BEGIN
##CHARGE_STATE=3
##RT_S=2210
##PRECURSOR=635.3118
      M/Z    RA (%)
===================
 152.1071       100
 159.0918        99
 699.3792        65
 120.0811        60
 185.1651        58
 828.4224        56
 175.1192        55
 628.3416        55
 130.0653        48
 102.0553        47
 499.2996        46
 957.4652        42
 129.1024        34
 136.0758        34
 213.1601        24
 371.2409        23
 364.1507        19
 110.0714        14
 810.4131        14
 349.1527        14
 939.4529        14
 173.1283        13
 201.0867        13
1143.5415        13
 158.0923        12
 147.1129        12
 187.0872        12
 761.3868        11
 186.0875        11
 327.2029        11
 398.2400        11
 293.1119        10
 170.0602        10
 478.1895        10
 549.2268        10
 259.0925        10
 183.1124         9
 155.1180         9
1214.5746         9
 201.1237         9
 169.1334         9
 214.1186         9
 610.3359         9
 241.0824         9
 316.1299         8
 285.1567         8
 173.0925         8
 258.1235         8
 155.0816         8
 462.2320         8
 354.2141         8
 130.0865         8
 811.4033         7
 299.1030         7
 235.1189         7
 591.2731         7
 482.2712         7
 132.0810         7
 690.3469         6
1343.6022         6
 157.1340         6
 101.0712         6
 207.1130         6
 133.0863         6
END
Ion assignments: 175.1192 = y1; 371.2409 = y2; 499.2996 = y3; 628.3416 = y4; 699.3792 = y5; 828.4224 = y6; 957.4652 = y7; 1143.5415 = y8; 1214.5746 = y9; 213.1601 = b2; 327.2029 = b3; 398.2400 = b4; 690.3469 = b6; 761.3868 = b7; 158.0923 = y1-NH3; 354.2141 = y2-NH3; 482.2712 = y3-NH3; 610.3359 = y4-H2O; 810.4131 = y6-H2O; 811.4033 = y6-NH3; 939.4529 = y7-H2O; 185.1651 = a2; 173.0925 = internal EA-CO; 186.0875 = internal NA; 201.0867 = internal EA; 214.1186 = internal VN; 241.0824 = internal EE-H2O; 258.1235 = internal AW; 259.0925 = internal EE; 285.1567 = internal VNA; 293.1119 = internal YE; 316.1299 = internal WE; 349.1527 = internal NAY; 364.1507 = internal AYE; 101.0712 = imm Q; 102.0553 = imm E; 136.0758 = imm Y; 159.0918 = imm W
Top hit: IVNAYEAWEEAEQK(cr)R
Chance of being right: 99%
Alternative assignments: nothing close
Modified residues: crotonylation on K14
Formula: C85H126N22O28
Monoisotopic mass: 1902.9112 Da
Intensity explained: 67%
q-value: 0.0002
Taxon: Escherichia coli
Measured neutral mass: 1902.914 Da
Order not shown by the fragments: I1-V2, Y5-E6

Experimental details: Source species: Escherichia coli. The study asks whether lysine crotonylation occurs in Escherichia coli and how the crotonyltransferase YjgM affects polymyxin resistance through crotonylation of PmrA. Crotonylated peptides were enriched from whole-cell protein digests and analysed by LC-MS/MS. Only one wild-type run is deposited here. Sample conditions: material: whole-cell protein; genotype: wild type; extract: crotonyl-lysine peptide enrichment. Proteins were digested with trypsin. The measurements used Q Exactive as the mass spectrometer and HCD for fragmentation.